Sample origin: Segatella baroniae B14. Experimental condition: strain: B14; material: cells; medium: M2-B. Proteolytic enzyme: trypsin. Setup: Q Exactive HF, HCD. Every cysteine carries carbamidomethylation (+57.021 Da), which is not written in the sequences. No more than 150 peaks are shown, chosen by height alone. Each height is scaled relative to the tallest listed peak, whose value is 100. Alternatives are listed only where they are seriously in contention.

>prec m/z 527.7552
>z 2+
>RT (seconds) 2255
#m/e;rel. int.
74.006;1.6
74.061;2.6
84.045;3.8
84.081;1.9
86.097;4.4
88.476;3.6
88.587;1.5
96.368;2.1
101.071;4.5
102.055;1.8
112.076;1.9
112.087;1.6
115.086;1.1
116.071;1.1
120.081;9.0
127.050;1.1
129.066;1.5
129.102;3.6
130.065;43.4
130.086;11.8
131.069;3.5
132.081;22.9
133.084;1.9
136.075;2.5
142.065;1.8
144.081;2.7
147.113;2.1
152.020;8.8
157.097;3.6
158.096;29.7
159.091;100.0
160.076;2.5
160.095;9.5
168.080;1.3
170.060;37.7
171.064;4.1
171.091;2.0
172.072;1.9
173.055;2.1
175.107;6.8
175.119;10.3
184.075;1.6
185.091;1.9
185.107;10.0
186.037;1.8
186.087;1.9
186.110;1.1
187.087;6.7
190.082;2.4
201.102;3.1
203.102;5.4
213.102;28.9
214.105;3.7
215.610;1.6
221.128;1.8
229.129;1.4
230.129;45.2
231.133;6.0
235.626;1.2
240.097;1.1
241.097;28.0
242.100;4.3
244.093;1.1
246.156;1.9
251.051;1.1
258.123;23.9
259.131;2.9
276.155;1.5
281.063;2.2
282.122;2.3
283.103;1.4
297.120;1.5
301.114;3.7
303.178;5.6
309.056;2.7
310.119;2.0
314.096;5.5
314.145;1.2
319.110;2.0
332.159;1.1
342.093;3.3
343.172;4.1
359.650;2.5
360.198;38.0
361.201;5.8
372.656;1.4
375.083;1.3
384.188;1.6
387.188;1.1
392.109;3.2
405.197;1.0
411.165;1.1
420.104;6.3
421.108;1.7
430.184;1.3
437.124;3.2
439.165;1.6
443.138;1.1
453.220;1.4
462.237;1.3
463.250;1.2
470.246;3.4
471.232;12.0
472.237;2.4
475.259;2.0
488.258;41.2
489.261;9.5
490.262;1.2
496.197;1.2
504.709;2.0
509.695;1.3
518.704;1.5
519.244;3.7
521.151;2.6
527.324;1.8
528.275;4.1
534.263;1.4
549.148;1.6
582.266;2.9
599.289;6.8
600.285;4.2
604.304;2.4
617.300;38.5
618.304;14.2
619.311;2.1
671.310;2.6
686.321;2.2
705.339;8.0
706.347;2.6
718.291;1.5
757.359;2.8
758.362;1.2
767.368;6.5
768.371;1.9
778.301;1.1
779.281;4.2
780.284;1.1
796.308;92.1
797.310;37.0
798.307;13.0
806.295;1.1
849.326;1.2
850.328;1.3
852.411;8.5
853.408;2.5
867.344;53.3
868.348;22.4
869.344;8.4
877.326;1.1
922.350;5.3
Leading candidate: TTFSVNEEK (0.90)
Modified residues: none; Chemical formula: C45H71N11O18; Calculated monoisotopic mass: 1053.4979 Da; Error: -1.9 ppm; Matched intensity: 7%; Protein: TonB-dependent receptor domain protein (PBR_2767, D8DZ54); Position in protein: 207-215; Measured neutral mass: 1053.496 Da; Order not fixed by the main ion series: S4-V5
Fragment ions: 147.113 y1 | 276.155 y2 | 405.197 y3 | 519.244 y4 | 705.339 y6 | 852.411 y7 | 203.102 b2 | 129.102 y1-H2O | 130.086 y1-NH3 | 259.131 y2-NH3 | 387.188 y3-H2O | 185.091 b2-H2O | 332.159 b3-H2O | 74.061 a1 | 175.107 a2 | 84.045 immonium E-H2O | 84.081 immonium K-NH3 | 102.055 immonium E | 120.081 immonium F | 706.347 y6 isotope | 853.408 y7 isotope